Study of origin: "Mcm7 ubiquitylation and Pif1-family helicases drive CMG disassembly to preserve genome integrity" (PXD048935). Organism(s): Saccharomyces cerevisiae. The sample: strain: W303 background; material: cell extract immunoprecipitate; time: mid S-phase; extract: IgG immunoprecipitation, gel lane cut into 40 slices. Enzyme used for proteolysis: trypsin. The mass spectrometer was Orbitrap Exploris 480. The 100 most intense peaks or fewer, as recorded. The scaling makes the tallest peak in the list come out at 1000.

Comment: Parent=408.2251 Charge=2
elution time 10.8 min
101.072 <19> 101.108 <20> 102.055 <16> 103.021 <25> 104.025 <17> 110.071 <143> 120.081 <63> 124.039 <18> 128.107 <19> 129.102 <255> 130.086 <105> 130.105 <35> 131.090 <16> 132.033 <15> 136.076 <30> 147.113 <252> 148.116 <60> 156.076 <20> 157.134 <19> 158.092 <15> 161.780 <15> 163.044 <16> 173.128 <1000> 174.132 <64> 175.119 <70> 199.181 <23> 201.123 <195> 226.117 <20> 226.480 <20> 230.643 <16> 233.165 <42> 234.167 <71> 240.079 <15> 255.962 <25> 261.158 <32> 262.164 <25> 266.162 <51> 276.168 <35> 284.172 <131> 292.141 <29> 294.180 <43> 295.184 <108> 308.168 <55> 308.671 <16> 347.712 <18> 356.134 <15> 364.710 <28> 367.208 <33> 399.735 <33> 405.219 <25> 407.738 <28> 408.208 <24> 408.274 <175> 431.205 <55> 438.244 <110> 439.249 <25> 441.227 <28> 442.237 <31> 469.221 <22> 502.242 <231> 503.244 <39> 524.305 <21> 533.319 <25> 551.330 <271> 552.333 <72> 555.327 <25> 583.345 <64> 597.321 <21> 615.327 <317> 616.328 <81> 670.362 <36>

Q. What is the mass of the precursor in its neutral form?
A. 814.436 Da, obtained as 2 × (m/z − 1.00728).

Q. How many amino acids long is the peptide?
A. 7 amino acid residues.

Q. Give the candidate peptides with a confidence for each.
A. SLLAM[+15.9949]HK (0.99)

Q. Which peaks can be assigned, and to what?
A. a2 (173.128), y5 (615.327), y5-CH4SO (551.330), y1-H2O (129.102), y1 (147.113), y4 (502.242), b2 (201.123), imm(H) (110.071), y2 (284.172), y4-CH4SO (438.244), y1-NH3 (130.086), y5 isotope (616.328), y5-CH4SO isotope (552.333), a2 isotope (174.132), y1 isotope (148.116), y5++ (308.168), y3 (431.205), y2-H2O (266.162), y4 isotope (503.244), y5-CH4SO++ (276.168), y1-H2O isotope (130.105), y3-CH4SO (367.208), y6++ (364.710), y4-CH4SO isotope (439.249), int. LAM[+15.9949]H (469.221), imm(K) (101.108), y1-NH3 isotope (131.090), y5++ isotope (308.671)

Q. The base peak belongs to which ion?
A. m/z 173.128 is labelled a2, which refers to the first 2 residues (SL), charge 1+, minus CO.